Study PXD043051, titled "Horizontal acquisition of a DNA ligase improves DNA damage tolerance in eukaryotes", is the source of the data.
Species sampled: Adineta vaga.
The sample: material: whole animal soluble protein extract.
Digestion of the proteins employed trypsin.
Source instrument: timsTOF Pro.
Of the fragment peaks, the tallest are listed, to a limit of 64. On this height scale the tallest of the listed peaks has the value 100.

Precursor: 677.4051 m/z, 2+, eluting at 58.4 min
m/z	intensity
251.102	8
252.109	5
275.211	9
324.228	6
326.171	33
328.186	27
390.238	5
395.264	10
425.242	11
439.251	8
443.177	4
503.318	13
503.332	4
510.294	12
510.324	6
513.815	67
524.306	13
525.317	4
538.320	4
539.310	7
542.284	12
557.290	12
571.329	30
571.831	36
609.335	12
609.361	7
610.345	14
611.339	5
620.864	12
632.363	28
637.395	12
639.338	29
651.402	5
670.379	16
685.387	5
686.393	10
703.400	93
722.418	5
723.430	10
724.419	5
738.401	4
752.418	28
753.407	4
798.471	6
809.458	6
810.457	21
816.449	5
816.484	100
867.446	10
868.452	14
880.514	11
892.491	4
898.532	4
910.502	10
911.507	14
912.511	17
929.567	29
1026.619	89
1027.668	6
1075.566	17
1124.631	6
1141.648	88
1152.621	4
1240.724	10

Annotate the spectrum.
y(7) 816.48
y(6) 703.40
y(9) 1026.62
y(10) 1141.65
y(9)²⁺ 513.82
y(10)²⁺ isotope 571.83
int. DPI 326.17
y(10)²⁺ 571.33
y(8) 929.57
y(5) 632.36
b(3) 328.19
int. PILAE 524.31
y(4) 503.32
int. PILAEI 637.40
y(11)²⁺ 620.86
b(4) 425.24
y(11) 1240.72
int. PILA 395.26
y(2) 275.21
y(10)-NH3 1124.63
int. PIL 324.23
y(7)-H2O 798.47
b(6) 651.40
y(3) 390.24
y(6)-H2O 685.39
b(5) 538.32

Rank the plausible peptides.
1. IVDPILAEIDKK, probability 99%

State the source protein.
Glucose-6-phosphate 1-dehydrogenase (EDS130_LOCUS19137, A0A814MTK5, Adineta ricciae), residues 478 to 489 (not unique: other genes encoding it, 1).

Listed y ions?
y2, y3, y4, y5, y6, y7, y8, y9, y10 and y11.

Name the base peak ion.
The peak at m/z 816.484 belongs to y(7), i.e. the last 7 residues (LAEIDKK), charge 1+.